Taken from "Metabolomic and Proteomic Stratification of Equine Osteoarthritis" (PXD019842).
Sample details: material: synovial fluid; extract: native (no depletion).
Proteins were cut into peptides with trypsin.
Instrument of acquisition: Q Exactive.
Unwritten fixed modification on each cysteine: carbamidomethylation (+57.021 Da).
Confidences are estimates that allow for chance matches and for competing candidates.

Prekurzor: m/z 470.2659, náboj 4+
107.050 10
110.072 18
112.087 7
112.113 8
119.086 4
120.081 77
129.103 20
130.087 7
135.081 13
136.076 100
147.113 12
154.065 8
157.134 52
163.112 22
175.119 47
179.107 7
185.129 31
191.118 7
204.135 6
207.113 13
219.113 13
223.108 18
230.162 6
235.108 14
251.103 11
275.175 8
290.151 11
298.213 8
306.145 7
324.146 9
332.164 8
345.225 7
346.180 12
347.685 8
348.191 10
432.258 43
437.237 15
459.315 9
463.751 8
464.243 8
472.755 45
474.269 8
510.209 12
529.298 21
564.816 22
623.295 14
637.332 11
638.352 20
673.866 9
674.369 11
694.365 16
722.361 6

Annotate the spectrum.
{"175.119": "y1 +R", "459.315": "y3 +KR", "230.162": "y3^2+", "437.237": "y7^2+", "472.755": "y8^2+ +A", "529.298": "y9^2+ +L", "564.816": "y10^2+ +A", "638.352": "y11^2+ +F", "673.866": "y12^2+ +A", "185.129": "b2 +AL", "298.213": "b3 +L", "463.751": "y8-H2O^2+", "464.243": "y8-NH3^2+", "157.134": "a2", "191.118": "internal AF-CO", "207.113": "internal AY-CO", "219.113": "internal AF", "235.108": "internal AY", "290.151": "internal AFA", "306.145": "internal AYA", "348.191": "internal LAY", "112.087": "R-NH3 immonium", "120.081": "F immonium", "136.076": "Y immonium", "674.369": "y12^2+ M+1"}

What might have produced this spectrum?
ALLAYAFALAGNQDKRR
Estimated confidence: 0.99
Other contenders: none close

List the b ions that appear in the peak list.
b2 and b3.

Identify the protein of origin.
Alpha-2-macroglobulin (A2M, F6RI47), residues 1151 to 1167.